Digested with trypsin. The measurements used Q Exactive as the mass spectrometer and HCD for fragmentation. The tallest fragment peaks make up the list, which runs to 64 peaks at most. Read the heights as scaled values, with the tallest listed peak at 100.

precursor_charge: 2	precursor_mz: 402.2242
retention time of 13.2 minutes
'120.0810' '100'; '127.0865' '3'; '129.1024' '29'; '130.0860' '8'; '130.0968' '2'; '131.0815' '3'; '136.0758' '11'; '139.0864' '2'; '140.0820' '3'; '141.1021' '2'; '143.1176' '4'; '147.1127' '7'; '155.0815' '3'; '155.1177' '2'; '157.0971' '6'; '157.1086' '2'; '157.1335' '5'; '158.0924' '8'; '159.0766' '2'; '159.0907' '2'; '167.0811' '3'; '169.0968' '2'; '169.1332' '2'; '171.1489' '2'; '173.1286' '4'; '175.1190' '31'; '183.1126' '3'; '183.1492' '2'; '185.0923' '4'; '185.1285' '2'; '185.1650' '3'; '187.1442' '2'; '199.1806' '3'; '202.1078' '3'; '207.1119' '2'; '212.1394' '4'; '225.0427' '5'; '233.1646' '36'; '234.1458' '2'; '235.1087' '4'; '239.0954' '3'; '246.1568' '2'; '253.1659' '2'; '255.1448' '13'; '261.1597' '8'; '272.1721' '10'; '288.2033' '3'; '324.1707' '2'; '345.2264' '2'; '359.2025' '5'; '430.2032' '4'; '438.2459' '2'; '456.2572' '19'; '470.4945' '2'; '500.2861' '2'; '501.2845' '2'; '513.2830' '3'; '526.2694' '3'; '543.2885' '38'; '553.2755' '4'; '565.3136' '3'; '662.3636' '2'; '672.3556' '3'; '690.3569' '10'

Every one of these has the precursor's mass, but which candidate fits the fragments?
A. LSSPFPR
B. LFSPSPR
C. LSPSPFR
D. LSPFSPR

Candidate B, LFSPSPR. Matched b and y ions: 3 for A, 7 for B, 2 for C and 4 for D.

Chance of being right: 0.99
Peaks accounted for: 175.12 (y1) | 272.17 (y2) | 359.20 (y3) | 456.26 (y4) | 543.29 (y5) | 690.36 (y6) | 261.16 (b2) | 157.11 (y1-H2O) | 158.09 (y1-NH3) | 255.14 (y2-NH3) | 438.25 (y4-H2O) | 233.16 (a2) | 157.10 (internal-SP-CO) | 167.08 (internal-SP-H2O) | 185.09 (internal-SP) | 207.11 (internal-FS-CO) | 235.11 (internal-FS) | 120.08 (immonium F)